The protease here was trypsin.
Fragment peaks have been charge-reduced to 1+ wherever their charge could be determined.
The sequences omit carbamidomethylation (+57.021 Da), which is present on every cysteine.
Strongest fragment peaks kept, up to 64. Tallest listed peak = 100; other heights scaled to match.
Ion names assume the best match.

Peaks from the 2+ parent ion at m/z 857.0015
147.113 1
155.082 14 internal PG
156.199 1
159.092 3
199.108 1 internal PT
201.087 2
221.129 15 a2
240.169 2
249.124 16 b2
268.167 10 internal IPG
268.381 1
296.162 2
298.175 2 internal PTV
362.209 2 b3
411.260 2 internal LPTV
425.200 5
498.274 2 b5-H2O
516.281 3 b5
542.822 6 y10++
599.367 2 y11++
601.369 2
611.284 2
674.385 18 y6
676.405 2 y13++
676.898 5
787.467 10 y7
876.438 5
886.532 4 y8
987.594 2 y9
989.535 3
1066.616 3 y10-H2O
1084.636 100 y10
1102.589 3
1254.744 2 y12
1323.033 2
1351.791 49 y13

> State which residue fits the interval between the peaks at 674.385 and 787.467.
The step is 113.082; leucine or isoleucine (L/I) has residue mass 113.084 and matches it.

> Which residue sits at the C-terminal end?
Arginine (R).

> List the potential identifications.
TFIPGLPTVLPSTLTR [firm]

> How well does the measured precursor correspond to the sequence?
Since the calculated m/z is 857.0009, the error works out to +0.7 ppm.

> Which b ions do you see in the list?
b2, b3 and b5.

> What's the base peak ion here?
The ion at m/z 1084.636 is y10, corresponding to the last 10 residues (PTVLPSTLTR), charge 1+.

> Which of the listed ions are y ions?
y6, y7, y8, y9, y10, y11, y12 and y13.